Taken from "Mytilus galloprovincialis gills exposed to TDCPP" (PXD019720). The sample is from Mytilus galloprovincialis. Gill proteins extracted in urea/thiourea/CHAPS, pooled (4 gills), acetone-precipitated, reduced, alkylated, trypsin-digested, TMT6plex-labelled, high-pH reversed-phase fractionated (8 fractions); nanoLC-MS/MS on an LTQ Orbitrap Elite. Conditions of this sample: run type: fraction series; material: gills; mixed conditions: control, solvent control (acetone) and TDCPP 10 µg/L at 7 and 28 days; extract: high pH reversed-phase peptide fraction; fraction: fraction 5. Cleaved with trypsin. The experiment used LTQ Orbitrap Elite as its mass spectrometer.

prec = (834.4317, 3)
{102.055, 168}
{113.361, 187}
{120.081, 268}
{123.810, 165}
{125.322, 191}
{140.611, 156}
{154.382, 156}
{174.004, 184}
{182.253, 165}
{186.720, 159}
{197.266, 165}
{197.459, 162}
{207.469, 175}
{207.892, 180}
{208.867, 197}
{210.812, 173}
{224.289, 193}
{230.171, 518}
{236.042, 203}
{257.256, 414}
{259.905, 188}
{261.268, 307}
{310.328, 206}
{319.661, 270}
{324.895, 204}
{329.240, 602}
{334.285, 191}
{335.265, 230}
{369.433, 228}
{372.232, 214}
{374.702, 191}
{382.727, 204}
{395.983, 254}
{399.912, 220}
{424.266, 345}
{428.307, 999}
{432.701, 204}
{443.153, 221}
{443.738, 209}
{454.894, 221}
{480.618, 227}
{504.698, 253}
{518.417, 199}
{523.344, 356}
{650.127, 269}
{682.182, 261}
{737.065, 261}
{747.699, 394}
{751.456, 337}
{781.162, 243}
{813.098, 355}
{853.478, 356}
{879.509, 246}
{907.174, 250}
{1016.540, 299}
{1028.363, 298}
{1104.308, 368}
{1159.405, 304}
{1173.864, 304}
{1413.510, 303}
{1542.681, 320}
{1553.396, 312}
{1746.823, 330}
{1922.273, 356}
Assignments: 428.307 -> b2; 329.240 -> b1; 230.171 -> intact tag; 853.478 -> y5; 523.344 -> y2; 751.456 -> b5; 1016.540 -> y6; 120.081 -> imm(F); 879.509 -> b6; 102.055 -> imm(E)
Hits:
  (tmt)-VVPPEQNFTDEYC(cam)GLFK(tmt) [90%]
Chemical formula: C109[13C]8H175N23[15N]2O33S; Precursor mass error: +0.8 ppm; Explained intensity: 24%; Bond coverage: 7 of 16; Precursor neutral mass: 2500.273 Da